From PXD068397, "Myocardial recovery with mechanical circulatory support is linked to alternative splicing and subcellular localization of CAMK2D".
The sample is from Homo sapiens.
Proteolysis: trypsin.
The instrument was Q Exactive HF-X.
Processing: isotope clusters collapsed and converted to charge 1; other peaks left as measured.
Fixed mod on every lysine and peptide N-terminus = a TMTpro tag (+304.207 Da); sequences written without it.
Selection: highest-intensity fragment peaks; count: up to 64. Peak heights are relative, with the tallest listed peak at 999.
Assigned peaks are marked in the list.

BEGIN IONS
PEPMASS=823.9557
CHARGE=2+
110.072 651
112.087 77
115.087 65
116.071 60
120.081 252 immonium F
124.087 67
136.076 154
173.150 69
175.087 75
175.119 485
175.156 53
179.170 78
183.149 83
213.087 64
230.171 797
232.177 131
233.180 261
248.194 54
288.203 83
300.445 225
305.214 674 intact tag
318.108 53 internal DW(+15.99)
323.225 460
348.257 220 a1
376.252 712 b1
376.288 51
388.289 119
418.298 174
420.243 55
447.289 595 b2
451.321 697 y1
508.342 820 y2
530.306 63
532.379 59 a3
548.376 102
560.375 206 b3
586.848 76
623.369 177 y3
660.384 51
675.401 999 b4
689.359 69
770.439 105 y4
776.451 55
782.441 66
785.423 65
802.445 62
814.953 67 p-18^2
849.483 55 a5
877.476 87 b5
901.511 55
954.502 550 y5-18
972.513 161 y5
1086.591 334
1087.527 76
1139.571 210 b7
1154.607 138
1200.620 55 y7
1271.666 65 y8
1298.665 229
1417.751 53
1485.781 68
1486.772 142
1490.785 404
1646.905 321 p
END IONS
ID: AAIDW(+15.99)FDGK
Confidence: very likely, 90%
Competing matches: none
Modifications: oxidation on W5; Calculated mass: 1645.8961 Da; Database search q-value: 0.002; Neutral mass: 1645.897 Da; Order not fixed by the main ion series: none